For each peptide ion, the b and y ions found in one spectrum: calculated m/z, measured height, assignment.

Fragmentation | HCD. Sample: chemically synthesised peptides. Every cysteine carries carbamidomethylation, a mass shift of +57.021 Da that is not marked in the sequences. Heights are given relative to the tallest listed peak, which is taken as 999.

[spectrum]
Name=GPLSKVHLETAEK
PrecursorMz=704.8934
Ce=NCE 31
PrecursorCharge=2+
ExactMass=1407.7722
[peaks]
147.113 / 690 "y1"
155.081 / 848 "b2"
268.166 / 258 "b3"
276.155 / 412 "y2"
347.193 / 320 "y3"
355.198 / 391 "b4"
448.240 / 419 "y4"
527.798 / 153 "y9++"
531.801 / 111 "b10++"
567.319 / 137 "b11++"
571.314 / 533 "y10++"
577.283 / 205 "y5"
582.361 / 480 "b6"
631.841 / 235 "b12++"
676.383 / 197 "y12++"
690.367 / 429 "y6"
719.420 / 236 "b7"
827.426 / 938 "y7"
832.504 / 201 "b8"
926.494 / 999 "y8"
961.547 / 273 "b9"
1054.589 / 251 "y9"
1133.631 / 167 "b11"
1141.621 / 720 "y10"
1254.705 / 294 "y11"
1262.674 / 332 "b12"

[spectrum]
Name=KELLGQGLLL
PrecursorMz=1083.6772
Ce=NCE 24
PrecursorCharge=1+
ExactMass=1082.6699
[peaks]
484.313 / 90 "b4"
541.334 / 41 "b5"
600.372 / 75 "y6"
669.393 / 178 "b6"
713.456 / 67 "y7"
726.414 / 91 "b7"
826.540 / 67 "y8"
839.499 / 541 "b8"
952.583 / 999 "b9"
955.582 / 56 "y9"

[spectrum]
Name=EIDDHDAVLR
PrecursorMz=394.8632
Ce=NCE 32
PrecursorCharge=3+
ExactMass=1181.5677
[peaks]
175.119 / 999 "y1"
243.134 / 73 "b2"
288.203 / 393 "y2"
355.701 / 703 "y6++"
358.161 / 41 "b3"
387.271 / 171 "y3"
413.214 / 224 "y7++"
458.309 / 515 "y4"
470.728 / 566 "y8++"
573.336 / 784 "y5"
710.394 / 73 "y6"

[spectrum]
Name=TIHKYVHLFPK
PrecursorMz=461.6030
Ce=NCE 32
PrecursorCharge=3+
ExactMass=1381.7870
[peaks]
147.113 / 283 "y1"
215.139 / 138 "b2"
244.166 / 999 "y2"
321.192 / 133 "y5++"
352.198 / 231 "b3"
391.234 / 296 "y3"
440.245 / 140 "b7++"
452.258 / 44 "y7++"
496.787 / 126 "b8++"
504.318 / 133 "y4"
516.305 / 131 "y8++"
570.322 / 113 "b9++"
584.835 / 486 "y9++"
641.377 / 232 "y5"
643.356 / 35 "b5"
740.445 / 77 "y6"
879.484 / 27 "b7"
903.509 / 237 "y7"
1031.604 / 76 "y8"

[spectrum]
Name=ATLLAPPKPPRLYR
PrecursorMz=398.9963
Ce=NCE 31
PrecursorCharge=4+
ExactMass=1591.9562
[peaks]
173.092 / 113 "b2"
175.119 / 79 "y1"
286.176 / 39 "b3"
342.878 / 57 "y8+++"
352.714 / 11 "y5++"
375.229 / 637 "y9+++"
398.908 / 64 "y10+++"
399.260 / 334 "b4"
401.240 / 225 "y6++"
436.603 / 15 "y11+++"
451.266 / 12 "y3"
465.288 / 62 "y7++"
513.814 / 702 "y8++"
562.340 / 999 "y9++"
597.859 / 578 "y10++"
654.401 / 244 "y11++"
704.420 / 13 "y5"
801.473 / 77 "y6"
929.568 / 17 "y7"
1026.621 / 36 "y8"

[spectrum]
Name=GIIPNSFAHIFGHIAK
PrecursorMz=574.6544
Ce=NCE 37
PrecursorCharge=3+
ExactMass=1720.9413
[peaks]
147.113 / 400 "y1"
171.113 / 999 "b2"
218.150 / 892 "y2"
284.197 / 175 "b3"
331.234 / 377 "y3"
393.237 / 22 "y7++"
461.767 / 194 "y8++"
468.293 / 178 "y4"
469.248 / 45 "b9++"
497.285 / 82 "y9++"
525.314 / 386 "y5"
570.819 / 84 "y10++"
614.335 / 284 "y11++"
671.357 / 457 "y12++"
672.383 / 877 "y6"
696.365 / 100 "b13++"
719.883 / 929 "y13++"
776.425 / 201 "y14++"
785.467 / 443 "y7"
922.526 / 476 "y8"
993.563 / 299 "y9"
1140.631 / 104 "y10"
1227.663 / 161 "y11"
1341.706 / 80 "y12"

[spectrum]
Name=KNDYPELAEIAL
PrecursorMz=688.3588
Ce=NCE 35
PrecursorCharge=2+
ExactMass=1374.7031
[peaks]
132.102 / 346 "y1"
203.139 / 542 "y2"
316.223 / 36 "y3"
358.172 / 58 "b3"
374.169 / 70 "b6++"
430.711 / 147 "b7++"
466.230 / 145 "b8++"
521.235 / 228 "b4"
530.751 / 56 "b9++"
618.288 / 30 "b5"
747.331 / 519 "b6"
860.415 / 485 "b7"
931.452 / 372 "b8"
1060.495 / 999 "b9"
1173.579 / 94 "b10"
1244.616 / 17 "b11"

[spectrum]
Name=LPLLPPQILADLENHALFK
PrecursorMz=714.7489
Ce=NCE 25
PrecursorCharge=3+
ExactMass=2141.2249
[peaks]
147.113 / 19 "y1"
211.144 / 114 "b2"
294.181 / 17 "y2"
324.228 / 148 "b3"
437.312 / 84 "b4"
478.302 / 5 "y4"
486.269 / 10 "y8++"
534.365 / 6 "b5"
579.301 / 7 "y10++"
635.843 / 10 "y11++"
692.385 / 7 "y12++"
756.414 / 9 "y13++"
759.476 / 22 "b7"
804.941 / 39 "y14++"
853.467 / 999 "y15++"
858.447 / 10 "y7"
872.560 / 33 "b8"
910.009 / 146 "y16++"
966.551 / 90 "y17++"
971.531 / 39 "y8"
998.567 / 8 "b18++"
1015.078 / 33 "y18++"
1086.558 / 29 "y9"
1157.595 / 31 "y10"
1270.679 / 10 "y11"

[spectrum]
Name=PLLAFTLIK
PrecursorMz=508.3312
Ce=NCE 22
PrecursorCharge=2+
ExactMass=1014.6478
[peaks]
147.113 / 63 "y1"
211.144 / 689 "b2"
260.197 / 37 "y2"
324.228 / 188 "b3"
395.265 / 92 "b4"
403.263 / 13 "y7++"
459.805 / 18 "y8++"
474.329 / 32 "y4"
542.334 / 22 "b5"
621.397 / 137 "y5"
692.434 / 330 "y6"
756.465 / 35 "b7"
805.518 / 999 "y7"
869.549 / 40 "b8"
918.602 / 188 "y8"

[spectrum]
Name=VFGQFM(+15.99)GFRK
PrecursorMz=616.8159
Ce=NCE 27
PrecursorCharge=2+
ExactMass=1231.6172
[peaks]
147.113 / 39 "y1"
247.144 / 340 "b2"
303.214 / 67 "y2"
304.166 / 74 "b3"
401.207 / 29 "y6++"
432.224 / 91 "b4"
450.282 / 20 "y3"
465.237 / 78 "y7++"
493.747 / 754 "y8++"
507.304 / 167 "y4"
543.763 / 28 "b9++"
567.282 / 999 "y9++"
579.293 / 39 "b5"
654.339 / 159 "y5"
726.328 / 18 "b6"
801.408 / 299 "y6"
929.466 / 52 "y7"
986.488 / 695 "y8"
1086.519 / 34 "b9"
1133.556 / 68 "y9"

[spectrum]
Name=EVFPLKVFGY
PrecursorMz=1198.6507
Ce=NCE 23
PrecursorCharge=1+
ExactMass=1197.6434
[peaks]
473.239 / 13 "b4"
586.324 / 62 "b5"
613.334 / 150 "y5"
714.419 / 174 "b6"
813.487 / 999 "b7"
823.471 / 549 "y7"
960.555 / 623 "b8"
970.540 / 228 "y8"
1017.577 / 238 "b9"
1069.608 / 47 "y9"

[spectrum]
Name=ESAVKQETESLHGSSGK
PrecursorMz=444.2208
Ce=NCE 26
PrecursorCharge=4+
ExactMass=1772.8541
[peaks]
147.113 / 52 "y1"
204.134 / 19 "y2"
217.082 / 35 "b2"
258.136 / 8 "y8+++"
286.643 / 181 "y6++"
291.166 / 25 "y3"
334.833 / 27 "y10+++"
343.185 / 47 "y7++"
378.198 / 26 "y4"
386.695 / 251 "b7++"
386.701 / 251 "y8++"
420.534 / 6 "y12+++"
435.220 / 450 "y5"
437.219 / 9 "b8++"
451.222 / 297 "y9++"
463.232 / 999 "y13+++"
496.255 / 330 "y14+++"
501.741 / 413 "b9++"
501.746 / 413 "y10++"
519.934 / 374 "y15+++"
548.944 / 189 "y16+++"
566.267 / 138 "y11++"
572.279 / 204 "y6"
630.297 / 139 "y12++"
685.363 / 53 "y7"
694.344 / 72 "y13++"
772.384 / 96 "b7"
772.395 / 96 "y8"
901.437 / 16 "y9"
1002.474 / 17 "b9"
1002.485 / 17 "y10"